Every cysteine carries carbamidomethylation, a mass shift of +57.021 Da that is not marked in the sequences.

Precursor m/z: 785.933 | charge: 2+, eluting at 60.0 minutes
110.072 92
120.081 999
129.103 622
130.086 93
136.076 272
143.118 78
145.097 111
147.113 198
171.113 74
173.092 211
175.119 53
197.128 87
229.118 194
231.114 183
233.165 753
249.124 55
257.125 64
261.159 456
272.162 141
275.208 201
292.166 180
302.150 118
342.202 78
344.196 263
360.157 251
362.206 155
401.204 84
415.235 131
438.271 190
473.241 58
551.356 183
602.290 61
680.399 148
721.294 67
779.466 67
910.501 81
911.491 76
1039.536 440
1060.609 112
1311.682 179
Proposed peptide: LFTAVEMVELYKK (99%)
Chemical formula: C74H119N15O20S | Calculated monoisotopic mass: 1569.8477 Da | Bond coverage: 10 of 12 | Observed mass: 1569.851 Da
Fragment ions: {"147.113": "y1", "275.208": "y2", "438.271": "y3", "551.356": "y4", "680.399": "y5", "779.466": "y6", "910.501": "y7", "1039.536": "y8", "261.159": "b2", "362.206": "b3", "129.103": "y1-H2O", "130.086": "y1-NH3", "344.196": "b3-H2O", "415.235": "b4-H2O", "233.165": "a2", "143.118": "internal-AV-CO", "145.097": "internal-TA-CO", "171.113": "internal-AV", "173.092": "internal-TA", "229.118": "internal-VE", "231.114": "internal-MV", "249.124": "internal-FT", "272.162": "internal-TAV", "292.166": "internal-YK", "342.202": "internal-VEL", "360.157": "internal-VEM", "401.204": "internal-TAVE", "473.241": "internal-MVEL", "120.081": "immonium F", "136.076": "immonium Y"}

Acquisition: Sample conditions: material: cell pellet. The digestion used trypsin. The spectra were recorded on Q Exactive.